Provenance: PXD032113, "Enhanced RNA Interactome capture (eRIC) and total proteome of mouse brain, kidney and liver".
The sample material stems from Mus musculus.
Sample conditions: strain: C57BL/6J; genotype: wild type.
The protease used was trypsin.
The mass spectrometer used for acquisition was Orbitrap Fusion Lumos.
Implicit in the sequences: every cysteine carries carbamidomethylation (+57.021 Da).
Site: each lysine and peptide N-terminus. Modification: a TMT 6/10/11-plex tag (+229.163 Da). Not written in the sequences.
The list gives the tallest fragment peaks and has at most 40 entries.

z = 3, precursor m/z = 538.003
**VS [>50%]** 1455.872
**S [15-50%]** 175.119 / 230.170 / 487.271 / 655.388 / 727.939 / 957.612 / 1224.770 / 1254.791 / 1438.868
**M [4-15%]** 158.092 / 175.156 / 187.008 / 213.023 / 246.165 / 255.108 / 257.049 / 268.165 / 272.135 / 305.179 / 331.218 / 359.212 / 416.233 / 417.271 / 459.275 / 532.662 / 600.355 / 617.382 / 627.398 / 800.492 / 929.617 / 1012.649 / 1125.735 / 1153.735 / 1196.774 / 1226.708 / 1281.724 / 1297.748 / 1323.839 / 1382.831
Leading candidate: EGALKPVAVNR - 99%
Modifications: only the fixed ones
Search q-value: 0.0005
Observed mass: 1610.987 Da
Residues whose order the peaks leave open: P6-V7
What each peak is: {"158.092": "y1-NH3+", "175.119": "y1+", "230.170": "cleaved tag", "268.165": "internal PVA", "272.135": "y2-NH3+", "331.218": "a1+", "359.212": "b1+", "416.233": "b2+", "487.271": "b3+", "600.355": "b4+", "627.398": "y10++", "655.388": "y6+", "929.617": "a5+", "957.612": "b5+", "1012.649": "y7+", "1125.735": "y8+", "1153.735": "b7+", "1196.774": "y9+", "1224.770": "b8+", "1323.839": "b9+"}